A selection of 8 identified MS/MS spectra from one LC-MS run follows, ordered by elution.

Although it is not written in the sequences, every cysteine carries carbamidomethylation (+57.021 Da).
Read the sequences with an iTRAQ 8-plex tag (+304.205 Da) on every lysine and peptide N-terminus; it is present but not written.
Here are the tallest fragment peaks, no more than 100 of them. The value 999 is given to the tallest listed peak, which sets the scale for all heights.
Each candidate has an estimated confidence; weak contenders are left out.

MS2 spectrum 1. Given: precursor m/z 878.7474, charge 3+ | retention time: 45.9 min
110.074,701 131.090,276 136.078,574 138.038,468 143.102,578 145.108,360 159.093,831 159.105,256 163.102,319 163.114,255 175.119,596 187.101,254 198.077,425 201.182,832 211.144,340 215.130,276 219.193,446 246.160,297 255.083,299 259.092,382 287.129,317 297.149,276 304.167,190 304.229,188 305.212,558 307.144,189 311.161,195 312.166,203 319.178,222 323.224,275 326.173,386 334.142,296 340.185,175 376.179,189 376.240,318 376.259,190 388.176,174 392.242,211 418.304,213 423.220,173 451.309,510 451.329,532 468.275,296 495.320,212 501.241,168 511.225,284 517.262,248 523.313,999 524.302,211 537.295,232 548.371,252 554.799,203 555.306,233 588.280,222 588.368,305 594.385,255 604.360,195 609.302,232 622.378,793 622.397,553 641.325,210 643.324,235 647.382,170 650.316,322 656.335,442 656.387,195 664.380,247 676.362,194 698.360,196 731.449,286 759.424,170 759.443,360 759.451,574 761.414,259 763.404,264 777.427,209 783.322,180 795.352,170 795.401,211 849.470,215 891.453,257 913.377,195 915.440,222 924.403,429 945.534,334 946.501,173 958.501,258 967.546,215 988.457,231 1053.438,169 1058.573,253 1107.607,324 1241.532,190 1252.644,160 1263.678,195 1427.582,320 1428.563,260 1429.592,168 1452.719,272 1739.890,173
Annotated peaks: 175.119 y1 +R | 246.160 y2 +A | 609.302 y5 +FSE | 795.352 y7 +GE | 924.403 y8 +E | 1053.438 y9 +E | 1241.532 y11 +GM | 1427.582 y13 +GE | 523.313 b2 +AF | 622.378 b3 +V | 759.443 b4 +H | 945.534 b5 +W | 554.799 b6^2 +Y | 495.320 a2 | 594.385 a3 | 731.449 a4 | 334.142 int GEF | 110.074 immonium H | 136.078 immonium Y | 159.093 immonium W | 305.212 whole tag | 555.306 b6^2 13C
Sequences that fit:
1. AFVHWYVGEGMEEGEFSEAR: 99%

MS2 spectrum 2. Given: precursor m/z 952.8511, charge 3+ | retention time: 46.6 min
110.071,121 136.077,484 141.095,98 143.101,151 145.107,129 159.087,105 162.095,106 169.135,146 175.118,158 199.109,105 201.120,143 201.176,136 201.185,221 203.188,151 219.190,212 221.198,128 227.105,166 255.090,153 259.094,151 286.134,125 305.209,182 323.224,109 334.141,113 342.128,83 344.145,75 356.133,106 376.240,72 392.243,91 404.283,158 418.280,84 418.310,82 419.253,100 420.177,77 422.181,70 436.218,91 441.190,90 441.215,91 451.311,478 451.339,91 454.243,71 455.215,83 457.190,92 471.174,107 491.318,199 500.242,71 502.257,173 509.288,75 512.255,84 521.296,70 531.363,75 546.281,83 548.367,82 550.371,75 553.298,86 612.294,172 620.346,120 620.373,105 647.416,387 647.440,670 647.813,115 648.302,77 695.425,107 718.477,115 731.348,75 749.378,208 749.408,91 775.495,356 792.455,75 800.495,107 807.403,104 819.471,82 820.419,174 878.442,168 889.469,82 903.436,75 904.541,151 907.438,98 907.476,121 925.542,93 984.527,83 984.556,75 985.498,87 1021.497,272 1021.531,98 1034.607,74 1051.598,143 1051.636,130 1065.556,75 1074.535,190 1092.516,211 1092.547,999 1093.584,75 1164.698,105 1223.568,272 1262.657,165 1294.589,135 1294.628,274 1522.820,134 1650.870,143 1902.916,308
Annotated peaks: 451.311 y1 +K | 647.440 y3 +PV | 718.477 y4 +A | 775.495 y5 +G | 904.541 y6 +E | 1051.598 y7 +F | 1164.698 y8 +I | 392.243 b1 +S | 491.318 b2 +V | 620.346 b3 +E | 749.408 b4 +E | 820.419 b5 +A | 907.476 b6 +S | 1021.497 b7 +N | 1092.547 b8 +A | 1223.568 b9 +M | 1294.628 b10 +A | 889.469 b6-H2O | 1074.535 b8-H2O | 334.141 int FEG
Sequences that fit:
1. SVEEASNAMALDGIIFEGAPVK: 99%

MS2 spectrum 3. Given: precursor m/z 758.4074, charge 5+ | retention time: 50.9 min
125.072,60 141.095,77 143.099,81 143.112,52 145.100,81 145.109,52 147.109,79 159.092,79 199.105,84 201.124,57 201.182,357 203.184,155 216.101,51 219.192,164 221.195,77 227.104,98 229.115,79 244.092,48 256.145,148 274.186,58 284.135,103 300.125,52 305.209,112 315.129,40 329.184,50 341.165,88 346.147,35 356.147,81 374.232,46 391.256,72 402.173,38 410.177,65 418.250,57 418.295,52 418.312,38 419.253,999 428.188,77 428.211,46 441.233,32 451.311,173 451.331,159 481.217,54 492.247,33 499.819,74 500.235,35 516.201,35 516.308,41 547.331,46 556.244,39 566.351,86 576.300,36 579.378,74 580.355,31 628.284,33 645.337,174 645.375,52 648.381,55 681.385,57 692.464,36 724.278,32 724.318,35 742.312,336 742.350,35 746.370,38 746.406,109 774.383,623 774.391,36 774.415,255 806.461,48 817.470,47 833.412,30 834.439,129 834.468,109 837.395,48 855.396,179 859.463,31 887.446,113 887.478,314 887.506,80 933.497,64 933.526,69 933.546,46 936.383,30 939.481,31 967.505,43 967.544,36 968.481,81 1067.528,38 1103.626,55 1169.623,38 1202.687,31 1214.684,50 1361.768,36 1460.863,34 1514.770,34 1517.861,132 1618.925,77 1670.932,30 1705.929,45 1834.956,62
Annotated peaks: 451.311 y1 +K | 566.351 y2 +D | 499.819 y3^2 +K | 1361.768 y6 +FTD | 681.385 y6^2 | 1460.863 y7 +V | 1517.861 y8 +G | 1618.925 y9 +T | 1705.929 y10 +S | 1834.956 y11 +E | 967.544 y12^2 +V | 419.253 b1 +N | 516.308 b2 +P | 645.337 b3 +E | 774.391 b4 +E | 887.478 b5 +I | 967.505 b6-NH3 | 391.256 a1 | 244.092 int GAD | 315.129 int AGAD | 356.147 int PEE | 402.173 int WGSA | 428.188 int PWGS | 159.092 immonium W | 305.209 whole tag
Sequences that fit:
1. NPEEIPWGSAGADIIVESTGVFTDKDK: 99%

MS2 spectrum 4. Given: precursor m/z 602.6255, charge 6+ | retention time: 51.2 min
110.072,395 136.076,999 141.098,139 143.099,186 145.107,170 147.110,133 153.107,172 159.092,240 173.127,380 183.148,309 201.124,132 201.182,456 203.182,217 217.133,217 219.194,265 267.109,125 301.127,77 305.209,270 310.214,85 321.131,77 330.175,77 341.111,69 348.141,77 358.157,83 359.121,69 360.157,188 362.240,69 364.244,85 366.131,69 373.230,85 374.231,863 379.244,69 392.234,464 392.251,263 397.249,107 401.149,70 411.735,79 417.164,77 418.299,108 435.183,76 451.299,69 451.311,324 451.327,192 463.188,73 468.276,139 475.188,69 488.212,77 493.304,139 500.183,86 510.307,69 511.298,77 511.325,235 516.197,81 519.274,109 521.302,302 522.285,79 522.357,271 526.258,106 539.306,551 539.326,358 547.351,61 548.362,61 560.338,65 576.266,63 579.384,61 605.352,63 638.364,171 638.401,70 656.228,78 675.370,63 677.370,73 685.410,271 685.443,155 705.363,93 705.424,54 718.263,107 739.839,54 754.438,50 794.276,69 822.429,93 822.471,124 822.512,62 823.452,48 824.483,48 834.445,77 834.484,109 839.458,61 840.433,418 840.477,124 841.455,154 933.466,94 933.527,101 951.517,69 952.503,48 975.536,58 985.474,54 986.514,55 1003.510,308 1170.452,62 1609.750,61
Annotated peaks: 451.311 y1 +K | 522.357 y2 +A | 685.410 y3 +Y | 822.471 y4 +H | 411.735 y4^2 | 951.517 y5 +E | 392.251 b1 +S | 539.306 b2 +F | 638.364 b3 +V | 840.433 b5 +SD | 1003.510 b6 +Y | 933.527 y5-H2O | 739.839 y9-NH3^2 | 521.302 b2-H2O | 822.429 b5-H2O | 985.474 b6-H2O | 364.244 a1 | 511.325 a2 | 358.157 int IED | 488.212 int PFDQ | 718.263 int PFDQDD | 110.072 immonium H | 136.076 immonium Y | 159.092 immonium W | 305.209 whole tag
Sequences that fit:
1. SFVSDYPIVSIEDPFDQDDWEHYAK: 90%

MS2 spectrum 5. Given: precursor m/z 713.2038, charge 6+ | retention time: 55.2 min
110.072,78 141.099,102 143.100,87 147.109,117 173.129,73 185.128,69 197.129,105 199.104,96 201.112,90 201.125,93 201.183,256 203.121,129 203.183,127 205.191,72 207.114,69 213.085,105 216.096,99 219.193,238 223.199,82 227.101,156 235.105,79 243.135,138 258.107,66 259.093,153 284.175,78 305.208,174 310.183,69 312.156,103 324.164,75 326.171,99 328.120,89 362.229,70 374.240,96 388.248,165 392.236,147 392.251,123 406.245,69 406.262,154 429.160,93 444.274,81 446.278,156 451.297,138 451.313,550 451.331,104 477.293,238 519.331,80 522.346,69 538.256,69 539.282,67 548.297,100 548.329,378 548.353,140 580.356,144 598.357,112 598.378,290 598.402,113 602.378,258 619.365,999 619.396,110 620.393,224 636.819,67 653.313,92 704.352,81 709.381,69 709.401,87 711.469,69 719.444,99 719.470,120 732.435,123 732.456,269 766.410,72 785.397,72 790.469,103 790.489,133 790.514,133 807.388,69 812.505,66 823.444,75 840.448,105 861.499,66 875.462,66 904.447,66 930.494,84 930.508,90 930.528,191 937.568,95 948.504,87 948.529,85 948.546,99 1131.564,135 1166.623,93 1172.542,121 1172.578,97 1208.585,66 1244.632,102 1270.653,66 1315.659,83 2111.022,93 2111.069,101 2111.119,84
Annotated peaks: 451.313 y1 +K | 580.356 y2 +E | 709.401 y3 +E | 840.448 y4 +M | 1208.585 y8 | 2111.069 y16 | 704.352 y16^3 | 406.262 b1 +T | 477.293 b2 +A | 548.329 b3 +A | 619.365 b4 +A | 732.456 b5 +I | 861.499 b6 +E | 948.529 b7 +S | 1166.623 b9 +FA | 785.397 y11-H2O^2 | 930.528 b7-H2O | 312.156 int PDV | 326.171 int PEV | 653.313 int PPEVTE | 110.072 immonium H
Sequences that fit:
1. TAAAIESFALEQLETNVAPPEVTELHGPDVMEEK: 90%

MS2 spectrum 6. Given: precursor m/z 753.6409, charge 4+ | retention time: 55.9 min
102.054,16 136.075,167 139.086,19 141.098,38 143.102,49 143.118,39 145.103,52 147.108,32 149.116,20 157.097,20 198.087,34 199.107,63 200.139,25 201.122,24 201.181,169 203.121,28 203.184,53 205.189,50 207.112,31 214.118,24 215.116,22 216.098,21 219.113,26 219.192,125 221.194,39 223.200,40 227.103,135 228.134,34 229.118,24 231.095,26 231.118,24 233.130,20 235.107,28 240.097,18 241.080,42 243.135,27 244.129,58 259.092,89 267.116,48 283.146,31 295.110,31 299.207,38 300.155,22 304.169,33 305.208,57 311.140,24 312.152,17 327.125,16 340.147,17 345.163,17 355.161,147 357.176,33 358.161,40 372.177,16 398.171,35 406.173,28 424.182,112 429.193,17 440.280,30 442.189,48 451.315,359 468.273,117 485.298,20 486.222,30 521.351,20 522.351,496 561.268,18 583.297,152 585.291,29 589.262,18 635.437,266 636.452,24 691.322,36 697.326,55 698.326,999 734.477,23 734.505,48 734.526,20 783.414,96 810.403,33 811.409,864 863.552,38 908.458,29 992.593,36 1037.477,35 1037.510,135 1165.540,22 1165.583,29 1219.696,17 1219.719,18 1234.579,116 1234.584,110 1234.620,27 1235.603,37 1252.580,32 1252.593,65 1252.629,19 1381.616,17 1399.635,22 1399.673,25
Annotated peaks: 451.315 y1 +K | 522.351 y2 +A | 635.437 y3 +I | 734.505 y4 +V | 863.552 y5 +E | 992.593 y6 +E | 1219.719 y9 +GGI | 468.273 b1 +Y | 583.297 b2 +D | 698.326 b3 +D | 811.409 b4 +L | 908.458 b5 +P | 1037.510 b6 +E | 1165.583 b7 +Q | 1252.593 b8 +S | 1399.673 b9 +F | 1234.584 b8-H2O | 440.280 a1 | 783.414 a4 | 157.097 int VG | 198.087 int QS-H2O | 199.107 int PE-CO | 201.122 int DL-CO | 207.112 int SF-CO | 214.118 int VGG | 216.098 int QS | 227.103 int PE | 228.134 int GGI | 229.118 int DL | 231.095 int EE-CO | 235.107 int SF | 241.080 int EE-H2O | 243.135 int IE | 259.092 int EE | 267.116 int YM-CO | 295.110 int YM | 300.155 int GIE | 311.140 int FY | 340.147 int EEV-H2O | 355.161 int PEQ | 357.176 int GGIE | 358.161 int EEV | 372.177 int IEE | 398.171 int SFY | 429.193 int GIEE | 442.189 int PEQS | 589.262 int PEQSF | 102.054 immonium E | 136.075 immonium Y
Sequences that fit:
1. YDDLPEQSFYMVGGIEEVIAK: 99%

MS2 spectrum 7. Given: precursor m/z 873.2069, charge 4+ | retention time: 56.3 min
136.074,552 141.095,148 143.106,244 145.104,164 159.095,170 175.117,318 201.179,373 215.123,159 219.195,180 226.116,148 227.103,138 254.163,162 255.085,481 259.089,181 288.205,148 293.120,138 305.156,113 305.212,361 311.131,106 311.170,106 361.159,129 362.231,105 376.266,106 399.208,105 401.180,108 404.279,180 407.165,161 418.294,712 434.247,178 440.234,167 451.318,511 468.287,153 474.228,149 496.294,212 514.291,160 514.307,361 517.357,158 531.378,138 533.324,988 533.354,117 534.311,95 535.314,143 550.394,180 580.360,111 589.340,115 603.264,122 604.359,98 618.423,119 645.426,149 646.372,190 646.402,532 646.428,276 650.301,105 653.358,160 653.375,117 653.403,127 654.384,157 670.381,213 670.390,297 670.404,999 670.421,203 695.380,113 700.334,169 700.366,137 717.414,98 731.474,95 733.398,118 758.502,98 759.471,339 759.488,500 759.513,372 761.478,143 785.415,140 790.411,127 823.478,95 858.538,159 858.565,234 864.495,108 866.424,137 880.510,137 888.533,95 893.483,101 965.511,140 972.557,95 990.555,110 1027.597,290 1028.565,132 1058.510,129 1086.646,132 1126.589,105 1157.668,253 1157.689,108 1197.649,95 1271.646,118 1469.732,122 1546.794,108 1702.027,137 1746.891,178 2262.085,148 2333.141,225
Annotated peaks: 175.117 y1 +R | 670.404 y5 | 785.415 y6 +D | 1271.646 y10 | 2262.085 y18 | 2333.141 y19 +A | 418.294 b1 +I | 533.324 b2 +D | 646.402 b3 +I | 759.488 b4 +L | 858.565 b5 +V | 1086.646 b7 +NN | 1157.689 b8 +A | 653.375 y5-NH3 | 1058.510 y17-NH3^2 | 618.423 a3 | 136.074 immonium Y | 305.212 whole tag
Sequences that fit:
1. IDILVNNAAEQYENITIEEIDDPRLER: 90%

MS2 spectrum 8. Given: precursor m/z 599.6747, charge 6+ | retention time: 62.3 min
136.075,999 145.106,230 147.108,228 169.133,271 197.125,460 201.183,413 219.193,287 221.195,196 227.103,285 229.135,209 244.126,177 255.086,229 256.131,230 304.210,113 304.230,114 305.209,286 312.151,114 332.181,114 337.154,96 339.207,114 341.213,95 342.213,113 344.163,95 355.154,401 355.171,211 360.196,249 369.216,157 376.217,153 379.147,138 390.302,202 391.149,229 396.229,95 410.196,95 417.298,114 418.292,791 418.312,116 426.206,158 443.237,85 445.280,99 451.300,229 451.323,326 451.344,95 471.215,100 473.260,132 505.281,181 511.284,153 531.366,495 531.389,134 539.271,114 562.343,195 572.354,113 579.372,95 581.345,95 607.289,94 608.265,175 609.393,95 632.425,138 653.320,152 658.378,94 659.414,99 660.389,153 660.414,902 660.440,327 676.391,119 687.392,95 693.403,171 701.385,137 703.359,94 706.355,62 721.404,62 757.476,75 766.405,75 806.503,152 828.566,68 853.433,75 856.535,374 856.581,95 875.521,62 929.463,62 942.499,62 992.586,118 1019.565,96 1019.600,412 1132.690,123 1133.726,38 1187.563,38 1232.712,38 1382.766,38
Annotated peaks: 451.323 y1 +K | 579.372 y2 +Q | 693.403 y3 +N | 806.503 y4 +L | 992.586 y6 +SV | 1382.766 y10 | 511.284 y25^6 | 418.292 b1 +L | 531.389 b2 +L | 660.414 b3 +E | 757.476 b4 +P | 856.535 b5 +V | 1019.600 b6 +Y | 1132.690 b7 +L | 562.343 y2-NH3 | 676.391 y3-NH3 | 390.302 a1 | 632.425 a3 | 341.213 int LGGI | 376.217 int VYL | 701.385 int PVYLVE | 136.075 immonium Y | 305.209 whole tag
Sequences that fit:
1. LLEPVYLVEIQAPEQALGGIYSVLNQK: 90%

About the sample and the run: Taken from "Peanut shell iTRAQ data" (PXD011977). Taxonomy: Arachis hypogaea. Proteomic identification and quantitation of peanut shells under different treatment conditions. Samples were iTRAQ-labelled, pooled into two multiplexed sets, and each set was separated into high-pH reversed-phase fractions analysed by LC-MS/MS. Experimental condition: run type: fraction series; material: shell; extract: high-pH reversed-phase peptide fraction; itraq channels: mixed treatment conditions. Proteolysis was carried out with trypsin. MS instrument: TripleTOF 5600.